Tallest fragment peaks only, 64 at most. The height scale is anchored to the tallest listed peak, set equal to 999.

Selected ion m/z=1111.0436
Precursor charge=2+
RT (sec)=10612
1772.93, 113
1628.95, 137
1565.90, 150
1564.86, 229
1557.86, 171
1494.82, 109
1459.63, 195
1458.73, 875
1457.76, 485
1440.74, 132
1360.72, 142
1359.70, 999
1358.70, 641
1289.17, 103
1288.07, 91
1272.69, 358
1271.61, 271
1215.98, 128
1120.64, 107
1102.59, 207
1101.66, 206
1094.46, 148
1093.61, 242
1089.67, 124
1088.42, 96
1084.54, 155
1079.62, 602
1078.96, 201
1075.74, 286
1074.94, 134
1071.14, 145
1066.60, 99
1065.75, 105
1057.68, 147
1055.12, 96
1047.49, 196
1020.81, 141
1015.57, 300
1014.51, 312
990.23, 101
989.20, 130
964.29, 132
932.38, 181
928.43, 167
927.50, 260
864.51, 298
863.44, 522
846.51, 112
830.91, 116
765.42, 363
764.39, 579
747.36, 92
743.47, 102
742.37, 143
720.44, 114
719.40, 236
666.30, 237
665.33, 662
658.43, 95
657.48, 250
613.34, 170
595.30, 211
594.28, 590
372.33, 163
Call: [TMT6plex]-VC[Trioxidation]NAVVSGLSSGQEYQFR
Posterior probability: 85%
Not ruled out: none
Formula: C91[13C]4H150N25[15N]O33S | Calculated monoisotopic mass: 2220.0684 Da | Precursor error: +1.9 ppm | Matched intensity: 42% | Source protein: Titin (Ttn, A2ASS6) | Organism: Mus musculus | Observed mass: 2220.073 Da | Stretches of unproven order: V1-N3, G8-L9, G12-Q13, Y15-R18
Peak identities: 594.28 is b3, 613.34 is y4, 665.33 is b4, 666.30 is b4 13C, 742.37 is y5, 747.36 is b5-NH3, 764.39 is b5, 765.42 is b5 13C, 846.51 is b6-NH3, 863.44 is b6, 864.51 is b6 13C, 927.50 is y7, 928.43 is y7 13C, 1014.51 is y8, 1084.54 is y9-NH3, 1101.66 is y9, 1120.64 is b9, 1271.61 is y11, 1358.70 is y12, 1440.74 is y13-NH3, 1457.76 is y13

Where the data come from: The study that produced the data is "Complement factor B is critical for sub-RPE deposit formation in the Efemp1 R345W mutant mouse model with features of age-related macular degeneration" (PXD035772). This sample is of Mus musculus origin. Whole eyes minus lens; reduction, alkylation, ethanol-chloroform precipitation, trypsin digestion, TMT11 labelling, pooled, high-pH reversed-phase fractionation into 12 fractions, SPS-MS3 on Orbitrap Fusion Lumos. Proteolysis: trypsin. Data were collected with CID fragmentation on Orbitrap Fusion Lumos. Fragment masses are of low resolution, good to about 0.5 m/z.